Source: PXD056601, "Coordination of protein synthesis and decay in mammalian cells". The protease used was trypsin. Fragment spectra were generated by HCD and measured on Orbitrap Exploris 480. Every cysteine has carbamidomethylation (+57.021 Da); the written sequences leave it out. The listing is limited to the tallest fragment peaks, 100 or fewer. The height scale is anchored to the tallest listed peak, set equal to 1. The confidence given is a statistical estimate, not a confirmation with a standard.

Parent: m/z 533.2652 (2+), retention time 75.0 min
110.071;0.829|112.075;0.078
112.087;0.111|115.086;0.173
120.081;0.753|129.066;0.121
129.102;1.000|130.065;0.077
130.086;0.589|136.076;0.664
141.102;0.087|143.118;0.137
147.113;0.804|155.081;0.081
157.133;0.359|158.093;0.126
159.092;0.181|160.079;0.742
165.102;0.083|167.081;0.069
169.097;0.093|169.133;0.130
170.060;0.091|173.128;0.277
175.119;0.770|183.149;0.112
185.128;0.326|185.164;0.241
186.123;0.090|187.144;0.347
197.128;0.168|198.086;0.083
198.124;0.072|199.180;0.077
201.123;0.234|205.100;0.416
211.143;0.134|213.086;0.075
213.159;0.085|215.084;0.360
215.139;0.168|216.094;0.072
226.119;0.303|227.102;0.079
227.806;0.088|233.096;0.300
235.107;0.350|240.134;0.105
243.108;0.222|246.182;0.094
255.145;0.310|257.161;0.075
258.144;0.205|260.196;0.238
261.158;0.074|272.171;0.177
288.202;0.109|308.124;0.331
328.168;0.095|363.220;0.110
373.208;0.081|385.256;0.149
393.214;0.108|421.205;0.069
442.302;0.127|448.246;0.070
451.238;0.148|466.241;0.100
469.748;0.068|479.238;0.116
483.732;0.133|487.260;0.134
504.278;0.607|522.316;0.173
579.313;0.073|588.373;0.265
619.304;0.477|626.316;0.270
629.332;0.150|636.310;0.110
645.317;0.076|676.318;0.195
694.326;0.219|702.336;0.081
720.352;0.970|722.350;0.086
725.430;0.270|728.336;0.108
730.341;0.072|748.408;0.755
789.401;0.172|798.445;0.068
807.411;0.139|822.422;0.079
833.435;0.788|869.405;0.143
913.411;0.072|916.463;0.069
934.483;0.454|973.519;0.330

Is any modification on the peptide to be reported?
No, none to report.

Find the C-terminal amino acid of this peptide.
It is arginine (R).

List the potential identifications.
MTLTDSIER (99%)

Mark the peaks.
112.09 [Imm-R-NH3], 158.09 [y1-NH3], 175.12 [y1], 205.10 [a2], 215.08 [b2-H2O], 233.10 [b2], 328.17 [b3-H2O], 504.28 [y4], 619.30 [y5], 702.34 [y6-H2O], 720.35 [y6], 833.44 [y7], 934.48 [y8]

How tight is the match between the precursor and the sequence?
m/z (calc) = 533.2659; error = -1.3 ppm.

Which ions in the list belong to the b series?
b2.

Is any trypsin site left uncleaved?
No missed cleavages.

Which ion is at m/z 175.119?
Assignment for m/z 175.119: y1, i.e. the last residue (R), charge 1+.